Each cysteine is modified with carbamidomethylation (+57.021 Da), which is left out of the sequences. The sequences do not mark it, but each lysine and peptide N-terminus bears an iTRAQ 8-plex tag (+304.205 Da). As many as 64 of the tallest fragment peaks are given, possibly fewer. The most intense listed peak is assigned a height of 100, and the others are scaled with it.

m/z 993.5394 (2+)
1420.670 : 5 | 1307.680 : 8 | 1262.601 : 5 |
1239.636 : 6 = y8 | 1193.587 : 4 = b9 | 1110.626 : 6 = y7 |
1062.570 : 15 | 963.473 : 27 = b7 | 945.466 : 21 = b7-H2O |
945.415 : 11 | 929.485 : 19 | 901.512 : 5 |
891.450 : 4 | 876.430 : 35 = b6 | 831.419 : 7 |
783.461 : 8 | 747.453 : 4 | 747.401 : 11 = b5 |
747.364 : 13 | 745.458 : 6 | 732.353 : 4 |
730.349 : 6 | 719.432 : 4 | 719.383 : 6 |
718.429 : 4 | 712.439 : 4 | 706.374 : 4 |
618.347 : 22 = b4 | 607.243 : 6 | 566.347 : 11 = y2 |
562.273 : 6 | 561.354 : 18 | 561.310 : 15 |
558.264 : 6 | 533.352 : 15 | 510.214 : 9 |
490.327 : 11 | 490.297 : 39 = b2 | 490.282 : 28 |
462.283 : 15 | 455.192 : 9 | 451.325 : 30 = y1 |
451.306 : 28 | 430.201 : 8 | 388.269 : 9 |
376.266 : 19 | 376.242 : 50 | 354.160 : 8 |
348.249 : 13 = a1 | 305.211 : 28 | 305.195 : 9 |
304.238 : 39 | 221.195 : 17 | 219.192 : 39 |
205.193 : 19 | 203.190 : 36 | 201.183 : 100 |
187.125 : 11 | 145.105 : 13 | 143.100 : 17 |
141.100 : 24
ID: ANAGEESVMNLDK [99%]
Precursor mass error: +14.8 ppm | Bonds covered: 8 of 12 | Protein: Succinate dehydrogenase [ubiquinone] flavoprotein subunit, mitochondrial (Sdha, Q920L2) | Residues: 478-490

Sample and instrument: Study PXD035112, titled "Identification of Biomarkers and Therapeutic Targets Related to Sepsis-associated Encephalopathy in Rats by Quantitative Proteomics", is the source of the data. The sample comes from Rattus norvegicus. Sample conditions: strain: Sprague-Dawley; material: whole brain tissue; time: 24 h after surgery; mixed groups: cecal ligation and puncture sepsis and sham surgery. Protease for the digest: trypsin. Source instrument: TripleTOF 5600.